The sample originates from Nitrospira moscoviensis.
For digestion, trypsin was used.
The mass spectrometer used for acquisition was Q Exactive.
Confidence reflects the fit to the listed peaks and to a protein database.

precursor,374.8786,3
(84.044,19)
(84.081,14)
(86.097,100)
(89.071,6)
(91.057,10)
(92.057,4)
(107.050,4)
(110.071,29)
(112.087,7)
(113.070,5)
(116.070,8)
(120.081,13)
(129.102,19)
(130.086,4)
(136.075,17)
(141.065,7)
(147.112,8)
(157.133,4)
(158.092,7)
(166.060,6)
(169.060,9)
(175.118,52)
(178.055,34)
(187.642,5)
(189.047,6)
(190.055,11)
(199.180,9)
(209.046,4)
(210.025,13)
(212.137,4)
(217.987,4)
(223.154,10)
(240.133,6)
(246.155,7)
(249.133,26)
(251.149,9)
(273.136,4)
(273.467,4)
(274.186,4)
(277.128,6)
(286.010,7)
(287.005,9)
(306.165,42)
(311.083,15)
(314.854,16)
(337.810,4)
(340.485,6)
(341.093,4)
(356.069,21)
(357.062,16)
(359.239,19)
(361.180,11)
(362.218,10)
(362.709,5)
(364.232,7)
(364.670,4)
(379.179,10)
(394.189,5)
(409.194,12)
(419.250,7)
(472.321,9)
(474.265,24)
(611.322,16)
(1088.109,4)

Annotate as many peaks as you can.
175.118 (y1 +R); 361.180 (y3 +AD); 474.265 (y4 +L); 611.322 (y5 +H); 306.165 (y5++); 362.709 (y6++ +I); 419.250 (y7++ +L); 158.092 (y1-NH3); 169.060 (b2-H2O); 364.232 (int(LIH)); 84.044 (Imm-E-H2O); 86.097 (Imm-L/I); 110.071 (Imm-H); 112.087 (Imm-R-NH3)

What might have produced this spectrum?
EGVLIHLADR
Conf.: 99%